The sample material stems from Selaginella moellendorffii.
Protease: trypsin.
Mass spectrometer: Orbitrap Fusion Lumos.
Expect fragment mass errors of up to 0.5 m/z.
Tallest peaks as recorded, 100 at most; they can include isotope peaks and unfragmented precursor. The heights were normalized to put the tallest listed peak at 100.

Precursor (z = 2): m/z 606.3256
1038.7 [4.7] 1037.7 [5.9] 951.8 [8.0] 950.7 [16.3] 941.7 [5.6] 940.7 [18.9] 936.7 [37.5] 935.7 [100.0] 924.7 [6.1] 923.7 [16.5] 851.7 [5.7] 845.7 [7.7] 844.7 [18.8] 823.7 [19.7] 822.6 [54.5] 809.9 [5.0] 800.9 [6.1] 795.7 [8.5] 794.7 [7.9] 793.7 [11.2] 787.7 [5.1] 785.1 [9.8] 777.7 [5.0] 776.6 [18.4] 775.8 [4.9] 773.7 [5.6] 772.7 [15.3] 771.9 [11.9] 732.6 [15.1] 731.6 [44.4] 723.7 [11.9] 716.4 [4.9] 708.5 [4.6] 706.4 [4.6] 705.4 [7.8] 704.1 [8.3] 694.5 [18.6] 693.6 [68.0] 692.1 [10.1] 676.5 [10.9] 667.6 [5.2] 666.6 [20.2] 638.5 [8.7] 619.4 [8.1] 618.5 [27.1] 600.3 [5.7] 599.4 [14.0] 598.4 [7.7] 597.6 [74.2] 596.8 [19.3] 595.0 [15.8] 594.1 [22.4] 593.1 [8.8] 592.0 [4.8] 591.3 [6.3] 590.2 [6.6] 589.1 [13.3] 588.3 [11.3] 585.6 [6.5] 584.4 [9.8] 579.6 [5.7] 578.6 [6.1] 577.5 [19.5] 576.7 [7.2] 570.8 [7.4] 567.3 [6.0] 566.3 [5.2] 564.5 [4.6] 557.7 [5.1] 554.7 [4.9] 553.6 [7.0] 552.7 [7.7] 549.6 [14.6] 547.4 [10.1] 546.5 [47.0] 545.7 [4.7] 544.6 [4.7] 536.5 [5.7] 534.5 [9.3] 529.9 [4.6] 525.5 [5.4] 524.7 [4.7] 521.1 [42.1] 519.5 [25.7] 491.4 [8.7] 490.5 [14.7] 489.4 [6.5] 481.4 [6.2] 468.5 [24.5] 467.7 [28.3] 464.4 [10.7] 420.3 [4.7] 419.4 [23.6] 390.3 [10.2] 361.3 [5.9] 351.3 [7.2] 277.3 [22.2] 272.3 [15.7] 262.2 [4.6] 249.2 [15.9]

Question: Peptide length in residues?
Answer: Its length is 10 residues.

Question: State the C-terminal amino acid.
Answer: Arginine [R].

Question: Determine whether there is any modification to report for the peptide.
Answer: No reportable modification.

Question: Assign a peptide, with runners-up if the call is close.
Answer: YLLEFGQVSR (prob. 99%)

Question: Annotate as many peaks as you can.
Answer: [(249.2, "a2"), (277.3, "b2"), (361.3, "y3"), (390.3, "b3"), (489.4, "y4"), (519.5, "b4"), (546.5, "y5"), (547.4, "y5 13C"), (597.6, "prec-18^2"), (638.5, "a5"), (666.6, "b5"), (667.6, "b5 13C"), (676.5, "y6-17"), (693.6, "y6"), (694.5, "y6 13C"), (723.7, "b6"), (822.6, "y7"), (823.7, "y7 13C"), (851.7, "b7"), (935.7, "y8"), (936.7, "y8 13C"), (950.7, "b8"), (951.8, "b8 13C"), (1037.7, "b9"), (1038.7, "b9 13C")]

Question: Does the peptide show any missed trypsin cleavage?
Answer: No site was missed.